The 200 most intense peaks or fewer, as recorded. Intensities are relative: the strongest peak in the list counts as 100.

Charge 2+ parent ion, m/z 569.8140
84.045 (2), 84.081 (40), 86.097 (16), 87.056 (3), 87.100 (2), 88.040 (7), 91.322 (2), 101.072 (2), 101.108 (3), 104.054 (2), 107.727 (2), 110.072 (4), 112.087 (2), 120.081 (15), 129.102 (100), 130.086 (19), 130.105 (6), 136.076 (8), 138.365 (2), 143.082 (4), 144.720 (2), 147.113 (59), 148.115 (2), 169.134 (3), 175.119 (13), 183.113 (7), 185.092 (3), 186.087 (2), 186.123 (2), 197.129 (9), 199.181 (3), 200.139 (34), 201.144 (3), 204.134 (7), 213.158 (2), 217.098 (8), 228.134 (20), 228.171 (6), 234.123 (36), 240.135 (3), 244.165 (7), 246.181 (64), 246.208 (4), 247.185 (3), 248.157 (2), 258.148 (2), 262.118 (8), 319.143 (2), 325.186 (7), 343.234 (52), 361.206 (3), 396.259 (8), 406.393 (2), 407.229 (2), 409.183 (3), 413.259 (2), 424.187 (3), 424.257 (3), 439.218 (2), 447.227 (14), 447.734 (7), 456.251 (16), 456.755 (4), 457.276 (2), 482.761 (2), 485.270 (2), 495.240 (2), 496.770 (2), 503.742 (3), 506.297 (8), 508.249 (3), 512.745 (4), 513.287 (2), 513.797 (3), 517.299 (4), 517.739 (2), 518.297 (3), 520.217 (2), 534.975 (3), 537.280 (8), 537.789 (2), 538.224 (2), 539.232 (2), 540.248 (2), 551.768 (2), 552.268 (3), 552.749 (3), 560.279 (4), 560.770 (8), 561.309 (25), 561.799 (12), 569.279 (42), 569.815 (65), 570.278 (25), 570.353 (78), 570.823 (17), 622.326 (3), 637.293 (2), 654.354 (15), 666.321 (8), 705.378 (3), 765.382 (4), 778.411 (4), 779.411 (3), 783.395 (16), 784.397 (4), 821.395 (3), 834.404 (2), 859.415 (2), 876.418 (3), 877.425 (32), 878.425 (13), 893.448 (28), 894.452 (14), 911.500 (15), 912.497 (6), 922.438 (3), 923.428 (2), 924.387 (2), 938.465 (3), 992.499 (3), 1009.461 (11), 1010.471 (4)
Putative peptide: NLKEHGVDVK, 0.99
PTMs: none
Error: -0.7 ppm
Intensity explained: 53%
Cleavages seen: 7 of 9
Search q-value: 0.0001
Precursor neutral mass: 1137.613 Da
Assignments: 84.045 imm. E-18 | 84.081 imm. K-17 | 86.097 imm. L/I | 87.056 a1 | 87.100 imm. L/I M+1 | 88.040 imm. D | 101.108 imm. K | 110.072 imm. H | 129.102 y1-18 | 130.086 y1-17 | 130.105 y1-18 M+1 | 147.113 y1 | 148.115 y1 M+1 | 200.139 a2 | 201.144 a2 M+1 | 228.134 b2 | 228.171 y2-18 | 246.181 y2 | 247.185 y2 M+1 | 361.206 y3 | 409.183 int. HGVD | 447.227 b8(2+) | 456.251 y8(2+) | 456.755 y8(2+) M+1 | 457.276 a4 | 485.270 b4 | 496.770 b9(2+) | 517.299 y5 | 561.309 p-17(2+) | 569.815 p(2+) | 622.326 b5 | 654.354 y6 | 765.382 y7-18 | 778.411 b7 | 779.411 b7 M+1 | 783.395 y7 | 784.397 y7 M+1 | 876.418 b8-17 | 893.448 b8 | 894.452 b8 M+1 | 911.500 y8 | 912.497 y8 M+1 | 992.499 b9

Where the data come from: Protease: trypsin.